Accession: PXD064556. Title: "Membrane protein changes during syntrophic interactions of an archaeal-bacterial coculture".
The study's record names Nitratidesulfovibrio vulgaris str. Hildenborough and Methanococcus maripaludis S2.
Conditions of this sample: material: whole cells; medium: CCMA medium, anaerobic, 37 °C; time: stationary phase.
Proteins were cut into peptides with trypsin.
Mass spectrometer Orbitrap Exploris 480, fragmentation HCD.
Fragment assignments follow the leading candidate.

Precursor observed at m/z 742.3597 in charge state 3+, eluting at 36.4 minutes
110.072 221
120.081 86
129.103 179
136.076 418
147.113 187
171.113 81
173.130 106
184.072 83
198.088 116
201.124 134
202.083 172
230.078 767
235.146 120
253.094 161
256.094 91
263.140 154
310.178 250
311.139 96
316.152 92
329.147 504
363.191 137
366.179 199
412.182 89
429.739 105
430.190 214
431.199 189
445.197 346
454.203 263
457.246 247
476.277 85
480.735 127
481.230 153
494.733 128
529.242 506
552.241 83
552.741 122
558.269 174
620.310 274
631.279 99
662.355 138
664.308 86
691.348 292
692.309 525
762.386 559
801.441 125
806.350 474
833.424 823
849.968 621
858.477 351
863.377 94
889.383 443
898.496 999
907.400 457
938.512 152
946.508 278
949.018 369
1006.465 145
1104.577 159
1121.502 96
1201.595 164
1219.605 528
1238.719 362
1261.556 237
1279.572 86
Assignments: 147.113 (y1) | 310.178 (y2) | 457.246 (y3) | 620.310 (y4) | 691.348 (y5) | 762.386 (y6) | 833.424 (y7) | 946.508 (y8) | 1104.577 (y10) | 1219.605 (y11) | 253.094 (b2) | 366.179 (b3) | 529.242 (b4) | 692.309 (b5) | 806.350 (b6) | 907.400 (b7) | 454.203 (b7++) | 1006.465 (b8) | 1121.502 (b9) | 1279.572 (b11) | 129.103 (y1-H2O) | 1201.595 (y11-H2O) | 889.383 (b7-H2O) | 445.197 (b7-H2O++) | 494.733 (b8-H2O++) | 552.241 (b9-H2O++) | 552.741 (b9-NH3++) | 1261.556 (b11-H2O) | 631.279 (b11-H2O++) | 664.308 (a5) | 173.130 (TV-CO internal) | 201.124 (TV internal) | 311.139 (YF internal) | 316.152 (TVD internal) | 110.072 (imm(H)) | 120.081 (imm(F)) | 136.076 (imm(Y))
Peptide call: HDIYYNTVDGTLAAAYFYK
ID confidence: 99%
PTMs: none
Theoretical neutral mass: 2224.0477 Da
Share of listed intensity explained: 59%
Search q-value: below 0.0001
Protein match: Adenylate kinase (adk, Q72AR0)
Taxon: Nitratidesulfovibrio vulgaris
Probable co-eluting peptide: NDVTPPPHEPGLLPVWLSEK/3 at m/z 742.40, with 230.078 (b2) | 329.147 (b3) | 363.191 (y3) | 476.277 (y4) | 662.355 (y5) | 858.477 (y7) | 1238.719 (y11)